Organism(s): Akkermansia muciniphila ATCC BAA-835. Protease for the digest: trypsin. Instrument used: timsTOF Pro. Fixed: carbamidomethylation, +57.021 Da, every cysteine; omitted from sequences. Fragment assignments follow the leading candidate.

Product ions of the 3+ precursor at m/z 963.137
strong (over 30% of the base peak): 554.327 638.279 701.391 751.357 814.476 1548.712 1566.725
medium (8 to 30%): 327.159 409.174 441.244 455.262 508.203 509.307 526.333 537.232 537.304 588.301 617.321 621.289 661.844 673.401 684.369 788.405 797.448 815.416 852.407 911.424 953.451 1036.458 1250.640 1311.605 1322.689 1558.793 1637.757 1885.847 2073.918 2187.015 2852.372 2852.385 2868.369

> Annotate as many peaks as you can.
- y3 +DM[+15.9949]K, 409.174
- y4 +Q, 537.232
- y5 +T, 638.279
- y6 +I, 751.357
- y7 +T, 852.407
- y8 +T, 953.451
- y12, 1311.605
- y15 +PGT, 1566.725
- y16 +A, 1637.757
- y18 +TM[+15.9949], 1885.847
- y20 +ST, 2073.918
- y21 +L, 2187.015
- b4, 455.262
- b5 +V, 554.327
- b6 +F, 701.391
- b7 +L, 814.476
- b11, 1250.640
- y15-H2O, 1548.712
- b5-NH3, 537.304
- b6-NH3, 684.369
- b7-NH3, 797.448
- b15-H2O, 1558.793
- a5, 526.333
- a6, 673.401
- int. LNNV, 441.244

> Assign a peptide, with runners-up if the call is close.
{"LLNNVFLSTTM[+15.9949]APGTAEGTTTITQDM[+15.9949]K": 0.99}

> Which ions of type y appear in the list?
y3, y4, y5, y6, y7, y8, y12, y15, y16, y18, y20 and y21.

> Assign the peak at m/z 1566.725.
The peak at m/z 1566.725 is the ion y15, which here means the last 15 residues (PGTAEGTTTITQDMK), charge 1+.

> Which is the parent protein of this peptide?
Outer membrane autotransporter barrel domain protein (Amuc_0687, B2UPY9), residues 631 to 657.

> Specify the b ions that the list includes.
b4, b5, b6, b7 and b11.